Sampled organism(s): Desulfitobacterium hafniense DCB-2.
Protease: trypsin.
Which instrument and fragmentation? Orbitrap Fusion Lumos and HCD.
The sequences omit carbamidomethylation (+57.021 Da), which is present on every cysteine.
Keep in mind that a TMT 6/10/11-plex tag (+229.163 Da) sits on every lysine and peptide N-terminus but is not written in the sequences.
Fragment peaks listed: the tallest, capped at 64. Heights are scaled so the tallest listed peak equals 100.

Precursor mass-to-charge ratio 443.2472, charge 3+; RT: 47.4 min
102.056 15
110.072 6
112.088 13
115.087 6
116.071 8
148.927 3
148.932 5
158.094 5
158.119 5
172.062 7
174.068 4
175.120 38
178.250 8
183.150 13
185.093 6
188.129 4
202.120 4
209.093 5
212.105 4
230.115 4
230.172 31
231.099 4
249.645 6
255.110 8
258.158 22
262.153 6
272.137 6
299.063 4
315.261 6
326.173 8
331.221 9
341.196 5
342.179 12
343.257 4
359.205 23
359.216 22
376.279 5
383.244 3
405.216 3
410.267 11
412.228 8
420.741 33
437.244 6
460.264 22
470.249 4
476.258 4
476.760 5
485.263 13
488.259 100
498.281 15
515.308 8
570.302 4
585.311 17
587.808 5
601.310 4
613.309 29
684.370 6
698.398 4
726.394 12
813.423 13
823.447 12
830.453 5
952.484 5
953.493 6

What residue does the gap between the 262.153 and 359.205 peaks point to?
The gap amounts to 97.052; the matching residue is proline (P) at residue mass 97.053.

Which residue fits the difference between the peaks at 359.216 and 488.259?
The step is 129.043; glutamate (E) has residue mass 129.043 and matches it.

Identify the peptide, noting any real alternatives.
EEPIDRPSR - 99%

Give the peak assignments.
175.120: y1, 262.153: y2, 359.205: y3, 515.308: y4, 258.158: y4^2, 420.741: y7^2, 359.216: b1, 488.259: b2, 585.311: b3, 698.398: b4, 813.423: b5, 485.263: b6^2, 158.094: y1-17, 341.196: y3-18, 342.179: y3-17, 498.281: y4-17, 249.645: y4-17^2, 613.309: y5-17, 726.394: y6-17, 823.447: y7-17, 412.228: y7-17^2, 470.249: b2-18, 476.258: b6-18^2, 331.221: a1, 460.264: a2, 437.244: p-18^3, 185.093: PS internal, 272.137: DR internal, 326.173: PID internal, 102.056: immonium E, 112.088: immonium R-17, 230.172: cleaved tag